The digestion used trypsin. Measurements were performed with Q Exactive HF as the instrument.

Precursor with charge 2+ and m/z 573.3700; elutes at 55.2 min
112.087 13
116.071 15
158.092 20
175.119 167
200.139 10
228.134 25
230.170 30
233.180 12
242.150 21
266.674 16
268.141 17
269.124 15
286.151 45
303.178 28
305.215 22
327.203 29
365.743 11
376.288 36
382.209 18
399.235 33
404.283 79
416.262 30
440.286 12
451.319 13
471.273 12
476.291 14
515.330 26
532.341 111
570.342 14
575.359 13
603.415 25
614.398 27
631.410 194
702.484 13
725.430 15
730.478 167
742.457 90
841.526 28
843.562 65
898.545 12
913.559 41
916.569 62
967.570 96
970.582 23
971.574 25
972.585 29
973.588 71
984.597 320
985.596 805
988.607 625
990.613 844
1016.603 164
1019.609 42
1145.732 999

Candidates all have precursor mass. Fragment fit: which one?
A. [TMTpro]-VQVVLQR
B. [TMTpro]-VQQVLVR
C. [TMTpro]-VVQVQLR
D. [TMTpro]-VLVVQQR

The answer is [TMTpro]-VQVVLQR, option A. For the b and y ions, the match counts are 11 for A, 5 for B, 7 for C and 5 for D.

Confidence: 0.99
Assignments: 175.119 -> y1; 303.178 -> y2; 416.262 -> y3; 515.330 -> y4; 614.398 -> y5; 742.457 -> y6; 404.283 -> b1; 532.341 -> b2; 631.410 -> b3; 730.478 -> b4; 843.562 -> b5; 158.092 -> y1-NH3; 286.151 -> y2-NH3; 399.235 -> y3-NH3; 725.430 -> y6-NH3; 376.288 -> a1; 603.415 -> a3; 702.484 -> a4; 1145.732 -> p; 327.203 -> internal-QVV; 440.286 -> internal-QVVL; 112.087 -> immonium R-NH3; 305.215 -> tag ion